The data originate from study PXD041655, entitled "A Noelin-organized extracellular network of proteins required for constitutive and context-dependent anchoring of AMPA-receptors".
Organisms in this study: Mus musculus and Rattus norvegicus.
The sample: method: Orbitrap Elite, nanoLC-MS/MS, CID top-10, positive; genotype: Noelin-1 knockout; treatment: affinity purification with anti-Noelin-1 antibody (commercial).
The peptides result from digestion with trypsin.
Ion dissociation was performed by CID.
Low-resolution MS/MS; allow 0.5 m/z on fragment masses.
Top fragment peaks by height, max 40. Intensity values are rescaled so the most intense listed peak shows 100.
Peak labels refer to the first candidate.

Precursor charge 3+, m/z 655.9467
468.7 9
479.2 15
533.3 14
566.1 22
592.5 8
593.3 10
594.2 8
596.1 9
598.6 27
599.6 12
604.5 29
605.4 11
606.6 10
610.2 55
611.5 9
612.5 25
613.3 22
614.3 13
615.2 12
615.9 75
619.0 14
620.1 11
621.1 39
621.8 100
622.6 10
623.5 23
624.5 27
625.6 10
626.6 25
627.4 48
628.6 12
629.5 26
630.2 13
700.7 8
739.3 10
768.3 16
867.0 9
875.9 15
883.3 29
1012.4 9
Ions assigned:
y8 883.3
y5 566.1
y7 768.3
y17(2+) 875.9
y4 479.2
b7 739.3
y9 1012.4
b14(2+) 700.7
Best match: SQSLHSVGGTEDDSSC[Carbamidomethyl]GSR
Conf.: probable
Could also be: -
Calculated monoisotopic mass: 1964.8130 Da
Backbone bonds with an ion: 7 of 18
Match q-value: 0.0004
Measured neutral mass: 1964.818 Da
Residues the ladder does not order: S1-Q2, S3-V7, G8-T10, D13-S14, C16-R19